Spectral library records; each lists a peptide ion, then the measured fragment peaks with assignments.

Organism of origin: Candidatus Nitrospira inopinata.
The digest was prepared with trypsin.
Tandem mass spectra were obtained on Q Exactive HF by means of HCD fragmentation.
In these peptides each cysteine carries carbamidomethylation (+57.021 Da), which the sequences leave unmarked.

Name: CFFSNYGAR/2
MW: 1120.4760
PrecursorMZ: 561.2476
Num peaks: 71
84.045 11
84.082 12
86.097 31
87.056 20 immonium N
90.002 11
90.485 26
104.053 12
110.072 69
112.088 17 immonium R-NH3
116.017 20
116.071 11
120.081 302 immonium F
129.103 13
133.043 223 a1+
136.076 17 immonium Y
144.012 17
144.081 10
153.077 13
158.093 31 y1-NH3+
161.038 55
172.076 17
175.119 128 y1+
189.103 110
202.082 19 internal SN
207.113 18 internal FS-CO
217.098 78 internal FS-H2O
218.064 15
229.130 12 y2-NH3+
235.090 89
235.108 14 internal FS
246.156 24 y2+
262.101 67
263.085 167
267.150 27
280.112 999 a2+
286.152 27 y3-NH3+
290.096 20 b2-H2O+
291.080 22
292.129 10 internal YGA
303.178 78 y3+
308.107 204 b2+
349.151 20 internal FSN
359.172 20
385.152 15
402.177 20
411.130 11
428.157 19
431.207 11
442.241 10
448.234 14 y4-H2O+
449.215 35 y4-NH3+
455.175 61 b3+
466.242 78 y4+
470.236 15
484.219 14
518.311 75
540.322 12
544.292 61
552.242 16 precursor-H2O++
563.259 25 y5-NH3+
580.285 114 y5+
649.307 13 y6-H2O+
650.290 26 y6-NH3+
667.317 455 y6+
731.371 13
796.375 39 y7-H2O+
797.361 42 y7-NH3+
802.407 21
814.385 701 y7+
939.465 13
961.454 89 y8+
Est. probability: 0.99

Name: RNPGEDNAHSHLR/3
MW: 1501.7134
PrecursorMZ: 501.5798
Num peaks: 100
110.072 999 immonium H
112.051 156
112.088 56 immonium R-NH3
115.087 53
116.071 66
127.087 417 internal PG-CO
128.071 93
129.103 144
136.062 73
155.082 52 internal PG
157.109 94 y1-H2O+
158.093 51 y1-NH3+
173.093 262
175.119 432 y1+
215.043 207
224.140 49
225.098 100 internal HS
244.130 112
252.134 46
254.125 77 b2-NH3+
271.152 210 b2+
288.204 106 y2+
303.424 93
316.175 89 y5-H2O++
325.181 364 y5++
338.182 52 internal SHL
351.695 41 y6-H2O++
360.699 82 y6++
400.694 47
409.210 39 y7-NH3++
417.720 123 y7++
425.226 129 b4+
425.262 269 y3+
438.591 55
442.070 79
447.249 66
447.579 116
452.926 47
453.254 60
455.910 97
461.585 71
467.261 45
470.246 46
470.574 41
471.760 53
473.711 76
479.775 79
480.276 169
482.227 72
489.572 86
489.901 94
492.762 60
493.263 116
494.285 47 y4-H2O+
495.574 221 precursor-H2O+++
495.905 420 precursor-NH3+++
497.753 39
498.243 45
499.748 60
506.267 47
512.295 853 y4+
519.254 52
519.747 109
522.276 39
527.770 43
528.262 122
536.773 55
539.738 48 b10++
554.270 131 b5+
558.266 66
562.292 41
571.298 43
575.282 45
582.788 56
583.304 45
583.805 47
591.299 54
594.269 61
596.291 93
596.785 68
597.315 47
605.298 84
608.270 43 b11++
613.813 53
616.793 101 y11++
619.316 64
631.347 64 y5-H2O+
649.354 443 y5+
651.311 65
652.268 56 b6-NH3+
659.314 134
669.297 475 b6+
720.388 83 y6+
733.394 62
755.351 39
766.310 94 b7-NH3+
783.339 339 b7+
826.382 318 a8+
837.349 57 b8-NH3+
854.376 372 b8+
Est. probability: 0.99

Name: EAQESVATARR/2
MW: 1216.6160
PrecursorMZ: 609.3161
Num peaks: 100
84.045 64 immonium E-H2O
101.072 223 immonium Q
102.056 28 a1+
106.432 17
110.072 207
112.087 124 immonium R-NH3
127.087 20
129.066 29
129.103 30
129.114 20 immonium R
136.076 31
152.324 50
152.332 42
152.450 24
152.456 18
153.077 21
155.082 52
173.056 22
173.092 116 a2+
175.110 21
175.119 458 y1+
183.077 131 b2-H2O+
200.103 85 internal AQ
201.088 52 b2+
216.242 65
223.109 19
240.098 17 internal QE-H2O
241.082 55
242.113 17
258.109 95 internal QE
283.140 18
287.676 19 y5++
301.130 30
303.410 33
310.105 19
311.135 256 b3-H2O+
314.193 18 y2-NH3+
315.178 19
327.131 28 internal QES-H2O
328.113 27
329.146 123 b3+
337.209 20 y6++
345.141 19 internal QES
380.725 310 y7++
385.231 63 y3-NH3+
398.171 20
402.258 23 y3+
418.242 23
440.177 56 b4-H2O+
443.274 18
445.247 37 y8++
458.189 22 b4+
471.269 45
486.280 107 y4-NH3+
491.757 78
500.272 32 y9-H2O++
500.763 81 y9-NH3++
503.307 48 y4+
509.201 35
509.277 205 y9++
512.244 20
514.310 18
523.256 35
527.212 37 b5-H2O+
527.277 27
532.321 37
536.283 18 y10-NH3++
544.794 427 y10++
557.316 256 y5-NH3+
574.342 103 y5+
579.297 17
586.331 37
587.296 62
587.345 40
587.773 93
591.311 25
591.803 48
594.311 19
600.254 28
600.310 999 precursor-H2O++
600.765 62
604.341 24
656.383 111 y6-NH3+
673.411 41 y6+
715.379 20
718.421 20
733.387 27
743.417 180 y7-NH3+
760.442 113 y7+
853.418 24
854.447 20
858.492 22
872.459 157 y8-NH3+
889.487 73 y8+
1000.518 35 y9-NH3+
1017.555 17
1025.505 20 b10-H2O+
1043.516 108 b10+
1050.448 29
1061.525 102
Est. probability: 0.99